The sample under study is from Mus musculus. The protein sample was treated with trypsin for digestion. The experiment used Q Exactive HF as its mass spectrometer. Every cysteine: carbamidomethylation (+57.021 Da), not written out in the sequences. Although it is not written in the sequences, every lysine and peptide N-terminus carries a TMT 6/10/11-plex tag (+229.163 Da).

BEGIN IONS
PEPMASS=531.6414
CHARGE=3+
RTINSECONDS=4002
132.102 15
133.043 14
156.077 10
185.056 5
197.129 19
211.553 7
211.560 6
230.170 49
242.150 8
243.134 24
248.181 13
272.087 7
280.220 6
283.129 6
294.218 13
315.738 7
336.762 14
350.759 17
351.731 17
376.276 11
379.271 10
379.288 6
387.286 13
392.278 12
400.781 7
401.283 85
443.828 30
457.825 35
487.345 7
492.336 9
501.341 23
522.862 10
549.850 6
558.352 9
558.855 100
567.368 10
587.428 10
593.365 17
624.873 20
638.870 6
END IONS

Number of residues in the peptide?
10 residues long.

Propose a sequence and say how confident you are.
KITISDCGQL - 99%

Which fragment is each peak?
132.102	y1
587.428	b1
294.218	b1^2
350.759	b2^2
401.283	b3^2
457.825	b4^2
501.341	b5^2
558.855	b6^2
638.870	b7^2
242.150	y2-H2O
243.134	y2-NH3
392.278	b3-H2O^2
492.336	b5-H2O^2
549.850	b6-H2O^2
133.043	immonium C(cam)
230.170	intact tag

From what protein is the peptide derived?
Peptidyl-prolyl cis-trans isomerase A (Ppia, P17742), residues 155 to 164.